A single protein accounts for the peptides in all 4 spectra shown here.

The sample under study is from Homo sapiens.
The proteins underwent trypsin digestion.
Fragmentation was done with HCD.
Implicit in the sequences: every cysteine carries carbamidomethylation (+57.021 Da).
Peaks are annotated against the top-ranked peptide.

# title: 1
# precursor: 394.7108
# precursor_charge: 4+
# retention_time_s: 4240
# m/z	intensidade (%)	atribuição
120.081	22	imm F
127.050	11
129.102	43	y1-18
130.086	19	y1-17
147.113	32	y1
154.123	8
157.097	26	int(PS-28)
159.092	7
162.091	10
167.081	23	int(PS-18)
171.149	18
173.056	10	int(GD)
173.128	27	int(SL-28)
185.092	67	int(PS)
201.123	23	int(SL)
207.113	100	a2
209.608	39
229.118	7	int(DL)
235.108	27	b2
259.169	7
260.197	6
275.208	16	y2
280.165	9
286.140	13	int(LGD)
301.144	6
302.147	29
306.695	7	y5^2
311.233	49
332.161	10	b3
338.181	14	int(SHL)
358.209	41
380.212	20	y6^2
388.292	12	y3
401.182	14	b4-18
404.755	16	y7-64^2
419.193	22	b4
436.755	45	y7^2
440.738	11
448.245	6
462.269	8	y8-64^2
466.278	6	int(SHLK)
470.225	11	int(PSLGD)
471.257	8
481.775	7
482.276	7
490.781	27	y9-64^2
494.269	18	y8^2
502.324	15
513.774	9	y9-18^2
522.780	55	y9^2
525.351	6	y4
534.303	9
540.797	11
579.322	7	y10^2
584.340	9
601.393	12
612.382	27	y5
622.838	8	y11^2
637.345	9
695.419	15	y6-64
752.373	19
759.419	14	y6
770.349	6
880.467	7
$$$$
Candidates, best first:
1) SFPSLGDLM[Oxidation]SHLKK [almost certain, 99%]

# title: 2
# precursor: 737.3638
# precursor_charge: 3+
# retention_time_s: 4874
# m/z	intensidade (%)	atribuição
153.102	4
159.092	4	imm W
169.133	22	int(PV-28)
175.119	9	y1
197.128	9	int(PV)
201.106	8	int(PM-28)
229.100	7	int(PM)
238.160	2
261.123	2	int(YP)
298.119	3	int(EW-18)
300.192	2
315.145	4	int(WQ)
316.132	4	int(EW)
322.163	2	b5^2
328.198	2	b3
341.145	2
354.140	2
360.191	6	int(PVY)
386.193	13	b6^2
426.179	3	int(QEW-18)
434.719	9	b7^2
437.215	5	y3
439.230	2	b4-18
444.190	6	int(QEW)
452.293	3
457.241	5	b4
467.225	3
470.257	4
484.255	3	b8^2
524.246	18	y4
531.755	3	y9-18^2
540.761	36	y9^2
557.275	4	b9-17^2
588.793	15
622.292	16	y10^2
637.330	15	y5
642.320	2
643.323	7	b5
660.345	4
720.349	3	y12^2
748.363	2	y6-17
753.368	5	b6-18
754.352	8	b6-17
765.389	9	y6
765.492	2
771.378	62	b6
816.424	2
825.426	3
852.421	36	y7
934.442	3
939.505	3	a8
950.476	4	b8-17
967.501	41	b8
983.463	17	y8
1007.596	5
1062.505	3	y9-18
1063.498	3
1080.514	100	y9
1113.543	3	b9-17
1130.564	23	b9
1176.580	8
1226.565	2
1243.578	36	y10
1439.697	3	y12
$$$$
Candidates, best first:
1) KAQEWQPVYPMSQLSFDR [almost certain, 99%]

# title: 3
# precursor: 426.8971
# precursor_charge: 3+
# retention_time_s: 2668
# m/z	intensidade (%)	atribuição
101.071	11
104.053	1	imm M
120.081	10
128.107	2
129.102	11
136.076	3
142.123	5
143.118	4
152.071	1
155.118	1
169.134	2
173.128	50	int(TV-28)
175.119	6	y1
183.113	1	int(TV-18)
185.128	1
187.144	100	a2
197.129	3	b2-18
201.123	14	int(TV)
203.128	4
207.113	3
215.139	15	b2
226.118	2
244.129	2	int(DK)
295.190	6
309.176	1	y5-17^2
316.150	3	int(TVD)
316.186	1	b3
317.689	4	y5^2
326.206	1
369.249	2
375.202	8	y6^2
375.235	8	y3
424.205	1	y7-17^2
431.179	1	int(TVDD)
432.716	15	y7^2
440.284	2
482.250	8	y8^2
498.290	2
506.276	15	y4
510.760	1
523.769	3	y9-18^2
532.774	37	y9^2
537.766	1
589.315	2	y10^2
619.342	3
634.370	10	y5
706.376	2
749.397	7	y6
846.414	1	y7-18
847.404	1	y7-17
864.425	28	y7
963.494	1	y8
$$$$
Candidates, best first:
1) TITVDDKMSLR [almost certain, 99%]

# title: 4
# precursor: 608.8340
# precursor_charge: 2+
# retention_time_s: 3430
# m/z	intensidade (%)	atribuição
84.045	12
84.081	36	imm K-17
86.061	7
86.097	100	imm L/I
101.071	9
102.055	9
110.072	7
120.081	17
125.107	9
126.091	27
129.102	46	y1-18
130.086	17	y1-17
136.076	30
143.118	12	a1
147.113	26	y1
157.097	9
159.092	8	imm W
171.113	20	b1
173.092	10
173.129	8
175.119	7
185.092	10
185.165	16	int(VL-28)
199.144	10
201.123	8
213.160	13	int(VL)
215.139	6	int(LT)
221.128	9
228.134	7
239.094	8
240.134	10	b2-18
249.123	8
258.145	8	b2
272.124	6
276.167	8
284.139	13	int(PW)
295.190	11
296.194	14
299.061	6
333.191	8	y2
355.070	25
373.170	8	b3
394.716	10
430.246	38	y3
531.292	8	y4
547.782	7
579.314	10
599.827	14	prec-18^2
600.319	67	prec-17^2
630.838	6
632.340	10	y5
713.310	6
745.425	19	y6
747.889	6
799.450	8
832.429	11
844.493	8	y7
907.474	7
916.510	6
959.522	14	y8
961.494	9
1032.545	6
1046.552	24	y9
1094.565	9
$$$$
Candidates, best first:
1) [Acetyl]-KSDVLTTPWK [almost certain, 99%]

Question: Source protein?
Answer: Tyrosine-protein kinase JAK1 (JAK1, P23458).

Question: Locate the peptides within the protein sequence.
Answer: TITVDDKMSLR (94-104), SFPSLGDLMSHLKK (515-528), KAQEWQPVYPMSQLSFDR (560-577), KSDVLTTPWK (682-691).

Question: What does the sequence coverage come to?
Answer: Residue count: 53 covered of 1154 total (5%).